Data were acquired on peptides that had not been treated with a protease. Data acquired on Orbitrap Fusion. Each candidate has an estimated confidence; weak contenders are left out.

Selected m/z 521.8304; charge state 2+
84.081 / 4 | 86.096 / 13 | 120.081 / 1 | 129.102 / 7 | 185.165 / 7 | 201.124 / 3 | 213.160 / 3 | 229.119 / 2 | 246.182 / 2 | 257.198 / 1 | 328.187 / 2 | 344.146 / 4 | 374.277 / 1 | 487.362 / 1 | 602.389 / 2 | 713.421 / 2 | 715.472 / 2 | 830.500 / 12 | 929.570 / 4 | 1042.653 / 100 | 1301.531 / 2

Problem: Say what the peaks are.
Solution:
84.081  imm(K-NH3)
86.096  imm(L/I)
185.165  a2
213.160  b2
246.182  y2
328.187  b3
344.146  internal-DID
374.277  y3
487.362  y4
602.389  y5
715.472  y6
830.500  y7
929.570  y8
1042.653  precursor

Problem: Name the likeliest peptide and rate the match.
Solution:
#1 IVDIDIKKV - 99%